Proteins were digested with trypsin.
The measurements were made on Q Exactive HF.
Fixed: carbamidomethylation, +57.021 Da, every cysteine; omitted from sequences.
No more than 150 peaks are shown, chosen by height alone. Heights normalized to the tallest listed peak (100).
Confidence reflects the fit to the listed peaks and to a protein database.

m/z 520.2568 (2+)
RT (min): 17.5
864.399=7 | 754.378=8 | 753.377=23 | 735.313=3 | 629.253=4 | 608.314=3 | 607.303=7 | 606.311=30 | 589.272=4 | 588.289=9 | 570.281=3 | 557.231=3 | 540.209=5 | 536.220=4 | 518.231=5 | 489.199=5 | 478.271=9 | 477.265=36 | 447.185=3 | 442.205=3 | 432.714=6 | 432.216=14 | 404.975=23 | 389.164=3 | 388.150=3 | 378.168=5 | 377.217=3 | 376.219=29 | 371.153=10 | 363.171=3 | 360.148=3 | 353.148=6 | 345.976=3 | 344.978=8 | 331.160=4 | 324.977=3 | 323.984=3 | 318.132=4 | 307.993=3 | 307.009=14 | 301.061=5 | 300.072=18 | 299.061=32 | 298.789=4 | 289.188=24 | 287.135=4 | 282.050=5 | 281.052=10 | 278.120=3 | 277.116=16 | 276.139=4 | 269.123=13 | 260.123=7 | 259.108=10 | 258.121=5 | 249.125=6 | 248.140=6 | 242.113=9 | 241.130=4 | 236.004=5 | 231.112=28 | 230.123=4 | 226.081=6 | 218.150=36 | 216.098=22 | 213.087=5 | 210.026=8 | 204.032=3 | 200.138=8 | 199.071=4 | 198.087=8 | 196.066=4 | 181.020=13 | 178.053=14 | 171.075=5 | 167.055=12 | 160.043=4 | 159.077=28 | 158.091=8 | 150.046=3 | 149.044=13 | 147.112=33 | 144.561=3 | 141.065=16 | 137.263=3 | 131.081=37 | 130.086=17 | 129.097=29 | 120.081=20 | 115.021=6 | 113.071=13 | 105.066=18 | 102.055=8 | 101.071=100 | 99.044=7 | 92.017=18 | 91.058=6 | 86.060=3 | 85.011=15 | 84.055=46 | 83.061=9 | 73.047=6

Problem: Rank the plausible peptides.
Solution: ASQFETSAAK (99%)

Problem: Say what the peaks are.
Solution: imm. Q (101.071) | imm. E (102.055) | imm. F (120.081) | y1-17 (130.086) | a2 (131.081) | b2-18 (141.065) | y1 (147.112) | b2 (159.077) | y2-18 (200.138) | y2 (218.150) | int. TSA-18 (242.113) | int. TSA (260.123) | b3-18 (269.123) | b3 (287.135) | y3 (289.188) | int. ETS (318.132) | int. TSAA (331.160) | y4 (376.219) | int. FET (378.168) | int. ETSA (389.164) | y8-18^2 (432.216) | y8-18^2 M+1 (432.714) | y5 (477.265) | y5 M+1 (478.271) | y6 (606.311) | y7 (753.377) | y7 M+1 (754.378) | y8-17 (864.399)

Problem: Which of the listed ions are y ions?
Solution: y1, y2, y3, y4, y5, y6 and y7.

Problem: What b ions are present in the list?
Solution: b2 and b3.

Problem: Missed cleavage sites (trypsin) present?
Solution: None.

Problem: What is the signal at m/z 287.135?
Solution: The signal at m/z 287.135 is annotated b3: the first 3 residues (ASQ), charge 1+.